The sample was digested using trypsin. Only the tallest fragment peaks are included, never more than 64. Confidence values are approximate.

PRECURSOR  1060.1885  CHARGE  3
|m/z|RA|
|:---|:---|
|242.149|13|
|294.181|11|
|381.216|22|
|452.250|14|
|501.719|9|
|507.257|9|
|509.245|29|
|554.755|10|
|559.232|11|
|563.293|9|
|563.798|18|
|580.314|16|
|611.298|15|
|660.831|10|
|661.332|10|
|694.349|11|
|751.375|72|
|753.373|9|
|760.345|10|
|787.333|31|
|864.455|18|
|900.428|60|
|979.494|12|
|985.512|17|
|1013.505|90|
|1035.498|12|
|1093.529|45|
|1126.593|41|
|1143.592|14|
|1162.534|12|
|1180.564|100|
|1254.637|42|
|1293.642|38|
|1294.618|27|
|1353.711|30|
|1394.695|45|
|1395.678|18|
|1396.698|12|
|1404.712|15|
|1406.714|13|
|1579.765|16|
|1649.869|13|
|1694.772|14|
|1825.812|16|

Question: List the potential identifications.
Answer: AHSNVYDLLLQVMDNATLSDNLGNQASFK (confidence 0.99)

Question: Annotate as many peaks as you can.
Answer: LQ internal at 242.149 | y2 at 294.181 | y3 at 381.216 | y4 at 452.250 | b9^2+ at 507.257 | b5 at 509.245 | y5-17 at 563.293 | b10^2+ at 563.798 | y5 at 580.314 | y6 at 694.349 | y7 at 751.375 | b7 at 787.333 | y8 at 864.455 | b8 at 900.428 | a9 at 985.512 | b9 at 1013.505 | y10 at 1093.529 | b10 at 1126.593 | y11-18 at 1162.534 | y11 at 1180.564 | b11 at 1254.637 | y12 at 1293.642 | b12 at 1353.711 | y13 at 1394.695 | y13 13C at 1395.678 | y13 13C2 at 1396.698 | y15 at 1579.765 | y16 at 1694.772 | y17 at 1825.812

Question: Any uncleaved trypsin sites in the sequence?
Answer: None present.

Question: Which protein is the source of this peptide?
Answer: Chaperone protein ClpB (BB468_00530, A0AB36S4I9, Helicobacter pylori), residues 558 to 586; it is shared, with other genes numbering 21.

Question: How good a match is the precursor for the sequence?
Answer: m/z calculated: 1060.1873. Resulting error: +1.1 ppm.

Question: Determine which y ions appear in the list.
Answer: y2, y3, y4, y5, y6, y7, y8, y10, y11, y12, y13, y15, y16 and y17.